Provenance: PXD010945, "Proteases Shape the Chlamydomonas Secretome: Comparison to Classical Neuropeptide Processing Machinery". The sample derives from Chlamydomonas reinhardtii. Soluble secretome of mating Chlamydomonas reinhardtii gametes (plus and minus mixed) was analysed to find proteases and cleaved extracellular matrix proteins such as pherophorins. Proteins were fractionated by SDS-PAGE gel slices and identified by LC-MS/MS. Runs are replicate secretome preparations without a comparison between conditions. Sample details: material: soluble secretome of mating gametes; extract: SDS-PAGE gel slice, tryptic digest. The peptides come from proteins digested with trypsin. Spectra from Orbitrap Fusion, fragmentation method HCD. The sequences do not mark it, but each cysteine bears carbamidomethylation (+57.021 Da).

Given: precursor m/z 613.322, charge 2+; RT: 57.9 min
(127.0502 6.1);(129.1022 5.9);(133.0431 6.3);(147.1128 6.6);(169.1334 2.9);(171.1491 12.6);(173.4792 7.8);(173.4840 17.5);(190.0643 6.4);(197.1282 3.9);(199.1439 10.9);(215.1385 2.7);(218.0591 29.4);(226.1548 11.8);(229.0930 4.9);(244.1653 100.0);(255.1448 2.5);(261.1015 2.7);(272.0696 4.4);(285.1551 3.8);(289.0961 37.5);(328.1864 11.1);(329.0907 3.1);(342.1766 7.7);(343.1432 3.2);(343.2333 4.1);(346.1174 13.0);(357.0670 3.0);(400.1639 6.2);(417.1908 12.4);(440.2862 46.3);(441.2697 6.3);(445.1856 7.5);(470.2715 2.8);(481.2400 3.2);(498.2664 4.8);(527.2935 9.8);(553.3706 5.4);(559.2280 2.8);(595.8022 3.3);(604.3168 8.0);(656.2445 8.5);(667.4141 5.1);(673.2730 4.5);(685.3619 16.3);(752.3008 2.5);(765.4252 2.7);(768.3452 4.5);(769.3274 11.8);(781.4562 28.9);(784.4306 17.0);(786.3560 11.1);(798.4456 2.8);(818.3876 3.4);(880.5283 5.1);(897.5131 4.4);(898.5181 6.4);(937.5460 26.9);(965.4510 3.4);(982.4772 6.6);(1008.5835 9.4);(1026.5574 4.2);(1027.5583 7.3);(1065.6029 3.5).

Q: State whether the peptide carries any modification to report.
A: No, there is none to report.

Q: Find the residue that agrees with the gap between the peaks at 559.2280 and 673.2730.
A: The gap equals 114.0450 and corresponds to asparagine (N), which has a residue mass of 114.0429.

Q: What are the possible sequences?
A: CGAGVNNIPVPK, 99%

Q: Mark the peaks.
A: 129.10 (y1-H2O), 133.04 (a1), 147.11 (y1), 169.13 (internal-PV-CO), 190.06 (a2), 197.13 (internal-PV), 218.06 (b2), 226.15 (y2-H2O), 229.09 (internal-NN), 244.17 (y2), 261.10 (a3), 285.16 (internal-GAGV), 289.10 (b3), 342.18 (internal-NNI), 343.23 (y3), 346.12 (b4), 417.19 (a5), 440.29 (y4), 445.19 (b5), 553.37 (y5), 559.23 (b6), 604.32 (parent-H2O++), 656.24 (b7-NH3), 667.41 (y6), 673.27 (b7), 768.35 (b8-H2O), 769.33 (b8-NH3), 781.46 (y7), 786.36 (b8), 880.53 (y8), 937.55 (y9), 965.45 (b10-NH3), 982.48 (b10), 1008.58 (y10), 1065.60 (y11)
Further peaks fit a co-eluting peptide: VVEIVASPSAPR/2 at m/z 612.85, with 199.14 (b2), 328.19 (b3), 441.27 (b4), 527.29 (y5), 685.36 (y7), 784.43 (y8), 897.51 (y9), 1026.56 (y10)